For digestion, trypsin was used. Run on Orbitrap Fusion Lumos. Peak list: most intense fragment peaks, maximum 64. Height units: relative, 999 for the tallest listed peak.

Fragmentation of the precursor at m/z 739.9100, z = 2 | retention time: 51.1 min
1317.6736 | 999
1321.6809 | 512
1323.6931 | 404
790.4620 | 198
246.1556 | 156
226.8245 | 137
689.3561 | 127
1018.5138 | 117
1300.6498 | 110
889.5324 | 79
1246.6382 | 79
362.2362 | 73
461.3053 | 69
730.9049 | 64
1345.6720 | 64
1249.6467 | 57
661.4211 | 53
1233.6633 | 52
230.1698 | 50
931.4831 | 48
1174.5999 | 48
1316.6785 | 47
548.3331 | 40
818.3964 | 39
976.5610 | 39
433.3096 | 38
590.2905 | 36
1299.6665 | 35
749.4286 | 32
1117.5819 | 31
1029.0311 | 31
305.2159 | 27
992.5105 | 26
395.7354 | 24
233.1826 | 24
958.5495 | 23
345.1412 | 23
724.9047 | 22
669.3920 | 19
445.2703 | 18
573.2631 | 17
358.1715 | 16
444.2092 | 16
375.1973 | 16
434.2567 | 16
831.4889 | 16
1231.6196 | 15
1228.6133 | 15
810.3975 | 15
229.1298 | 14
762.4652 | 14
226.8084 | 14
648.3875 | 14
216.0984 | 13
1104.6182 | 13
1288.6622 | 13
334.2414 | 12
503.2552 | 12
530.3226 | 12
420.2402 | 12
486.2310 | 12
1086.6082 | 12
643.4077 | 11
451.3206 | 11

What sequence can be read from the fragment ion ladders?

The neutral mass is 1477.805 Da for the 2+ precursor at m/z 739.9100.

We read the y series from the C-terminus, starting from water plus a proton (19.018):
y2 246.1556: +227.1378 = possibly A + R, or L/I + N, or Q + V
y3 375.1973: +129.0417 = E
y4 503.2552: +128.0579 = Q
y5 590.2905: +87.0353 = S
y6 689.3561: +99.0656 = V
y7 818.3964: +129.0403 = E
y8 931.4831: +113.0867 = L/I
y9 1018.5138: +87.0307 = S
y10 1117.5819: +99.0681 = V
MH+ exceeds the last y ion by 361.23, corresponding to G with the terminal +304.21

b ions, from the N-terminus, starting at a proton (1.007):
b1 362.2362: +361.2289 = G with the terminal +304.21
b2 461.3053: +99.0691 = V
b3 548.3331: +87.0278 = S
b4 661.4211: +113.0880 = L/I
b5 790.4620: +129.0409 = E
b6 889.5324: +99.0704 = V
b7 976.5610: +87.0286 = S
b8 1104.6182: +128.0572 = Q
b9 1233.6633: +129.0451 = E
Last b ion to MH+ minus water: 227.14 = possibly A + R, or L/I + N, or Q + V

Reading, N- to C-terminus: (+304.21)-GVSLEVSQE(227.1378 Da) (unresolved stretches are given as masses). Mass does not tell L from I, so L stands for either.

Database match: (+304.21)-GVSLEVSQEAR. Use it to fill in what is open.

AR accounts for the 227.1378 gap (calc. 227.138).
Calculated mass 1477.806 Da; observed 1477.805 Da.

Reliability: 0.99
Fragment ions: [(790.4620, "b5"), (246.1556, "y2"), (689.3561, "y6"), (1018.5138, "y9"), (889.5324, "b6"), (362.2362, "b1"), (461.3053, "b2"), (730.9049, "p-H2O(2+)"), (661.4211, "b4"), (1233.6633, "b9"), (931.4831, "y8"), (548.3331, "b3"), (818.3964, "y7"), (976.5610, "b7"), (433.3096, "a2"), (590.2905, "y5"), (1117.5819, "y10"), (305.2159, "cleaved tag"), (958.5495, "b7-H2O"), (345.1412, "int(SQE)"), (573.2631, "y5-NH3"), (358.1715, "y3-NH3"), (444.2092, "int(EVSQ)"), (375.1973, "y3"), (229.1298, "y2-NH3"), (762.4652, "a5"), (1104.6182, "b8"), (334.2414, "a1"), (503.2552, "y4"), (530.3226, "b3-H2O"), (486.2310, "y4-NH3"), (1086.6082, "b8-H2O"), (643.4077, "b4-H2O")]